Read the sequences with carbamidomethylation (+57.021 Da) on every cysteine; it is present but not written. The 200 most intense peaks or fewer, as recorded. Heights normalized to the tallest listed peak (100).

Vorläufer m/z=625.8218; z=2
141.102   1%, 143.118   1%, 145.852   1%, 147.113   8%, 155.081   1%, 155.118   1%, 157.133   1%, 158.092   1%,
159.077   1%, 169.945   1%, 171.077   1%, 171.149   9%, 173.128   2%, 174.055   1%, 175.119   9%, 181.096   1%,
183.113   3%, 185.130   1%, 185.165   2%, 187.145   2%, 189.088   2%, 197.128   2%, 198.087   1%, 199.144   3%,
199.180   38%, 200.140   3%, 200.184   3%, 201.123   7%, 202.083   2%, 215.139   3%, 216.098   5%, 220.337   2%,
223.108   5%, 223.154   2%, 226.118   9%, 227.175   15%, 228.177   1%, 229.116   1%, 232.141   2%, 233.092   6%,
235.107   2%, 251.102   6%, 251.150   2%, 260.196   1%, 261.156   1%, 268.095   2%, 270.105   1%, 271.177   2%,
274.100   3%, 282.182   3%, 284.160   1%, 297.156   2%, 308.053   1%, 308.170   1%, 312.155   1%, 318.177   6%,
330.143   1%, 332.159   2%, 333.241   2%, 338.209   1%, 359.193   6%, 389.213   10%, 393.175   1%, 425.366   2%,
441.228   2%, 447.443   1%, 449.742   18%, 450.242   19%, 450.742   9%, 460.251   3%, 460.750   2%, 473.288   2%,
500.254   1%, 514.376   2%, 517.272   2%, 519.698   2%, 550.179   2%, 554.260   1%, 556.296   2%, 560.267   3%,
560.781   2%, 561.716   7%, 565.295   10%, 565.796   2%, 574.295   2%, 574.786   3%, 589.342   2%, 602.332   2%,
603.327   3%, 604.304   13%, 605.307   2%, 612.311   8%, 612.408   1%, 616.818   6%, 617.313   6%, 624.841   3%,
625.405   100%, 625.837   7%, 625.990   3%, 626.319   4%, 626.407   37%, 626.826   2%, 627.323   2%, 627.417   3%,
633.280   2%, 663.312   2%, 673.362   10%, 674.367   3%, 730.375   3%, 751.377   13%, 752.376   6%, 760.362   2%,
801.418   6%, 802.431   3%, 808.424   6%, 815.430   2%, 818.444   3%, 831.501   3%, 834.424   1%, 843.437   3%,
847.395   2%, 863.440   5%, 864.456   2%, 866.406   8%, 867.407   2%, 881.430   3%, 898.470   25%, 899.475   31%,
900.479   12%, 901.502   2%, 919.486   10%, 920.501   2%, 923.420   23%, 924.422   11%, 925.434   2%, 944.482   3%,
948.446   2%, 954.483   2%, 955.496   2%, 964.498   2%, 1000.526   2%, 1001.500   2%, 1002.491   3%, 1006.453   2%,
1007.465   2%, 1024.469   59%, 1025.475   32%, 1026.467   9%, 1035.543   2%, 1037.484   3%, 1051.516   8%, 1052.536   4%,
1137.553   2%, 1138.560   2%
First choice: LLTGDFSQAGNK
Estimated probability: 99%
Mods: none
Formula: C54H87N15O19
Mass error: -1.0 ppm
Share of listed intensity explained: 31%
Cleavages seen: 11 of 11
Protein: Large ribosomal subunit protein mL46 (MRPL46, Q9H2W6)
Organism: Homo sapiens
Observed mass: 1249.629 Da
Order not shown by the fragments: none
Peak identities: 147.113 y1, 199.180 a2, 200.184 a2 13C, 227.175 b2, 228.177 b2 13C, 261.156 y2, 318.177 y3, 389.213 y4, 517.272 y5, 604.304 y6, 605.307 y6 13C, 616.818 parent-H2O^2, 617.313 parent-NH3^2, 751.377 y7, 752.376 y7 13C, 866.406 y8, 867.407 y8 13C, 923.420 y9, 924.422 y9 13C, 1006.453 y10-H2O, 1024.469 y10, 1025.475 y10 13C, 1137.553 y11, 1138.560 y11 13C

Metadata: Organism(s): Homo sapiens. The fragments were produced by HCD.